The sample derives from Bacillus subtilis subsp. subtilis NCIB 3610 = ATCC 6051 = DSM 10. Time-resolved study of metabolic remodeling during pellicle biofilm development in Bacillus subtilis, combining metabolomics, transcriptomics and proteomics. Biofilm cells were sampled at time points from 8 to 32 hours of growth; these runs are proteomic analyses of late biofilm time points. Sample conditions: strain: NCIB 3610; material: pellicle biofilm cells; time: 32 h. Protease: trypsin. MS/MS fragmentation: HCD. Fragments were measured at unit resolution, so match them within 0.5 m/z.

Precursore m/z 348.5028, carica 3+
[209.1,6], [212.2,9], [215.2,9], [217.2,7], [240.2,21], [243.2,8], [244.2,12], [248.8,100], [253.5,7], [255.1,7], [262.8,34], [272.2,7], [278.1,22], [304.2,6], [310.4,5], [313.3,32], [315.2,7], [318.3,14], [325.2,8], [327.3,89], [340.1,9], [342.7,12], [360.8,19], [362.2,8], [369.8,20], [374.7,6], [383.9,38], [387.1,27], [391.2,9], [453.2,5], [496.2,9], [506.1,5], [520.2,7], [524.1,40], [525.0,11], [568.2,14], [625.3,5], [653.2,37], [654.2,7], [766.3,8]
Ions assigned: 278.1 [y(2) +MK]; 391.2 [y(3) +L]; 520.2 [y(4) +E]; 272.2 [b(2) +DR]; 387.1 [b(3) +D]; 524.1 [b(4) +H]; 262.8 [b(4)(2+)]; 653.2 [b(5) +E]; 327.3 [b(5)(2+)]; 766.3 [b(6) +L]; 383.9 [b(6)(2+)]; 255.1 [b(2)-NH3]; 506.1 [b(4)-H2O]; 253.5 [b(4)-H2O(2+)]; 374.7 [b(6)-H2O(2+)]; 342.7 [parent-H2O(3+)]; 525.0 [b(4) M+1]; 654.2 [b(5) M+1]
ID: DRDHELMK
Match probability: 99%
PTMs: none | Precursor error: -0.0 ppm | Backbone bonds with an ion: 5 of 7 | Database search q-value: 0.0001 | From protein: Histidine--tRNA ligase (hisS, O32039) | Location: 212-219 | Organism: Bacillus subtilis | Measured neutral mass: 1042.487 Da | Order not fixed by the main ion series: D1-R2, M7-K8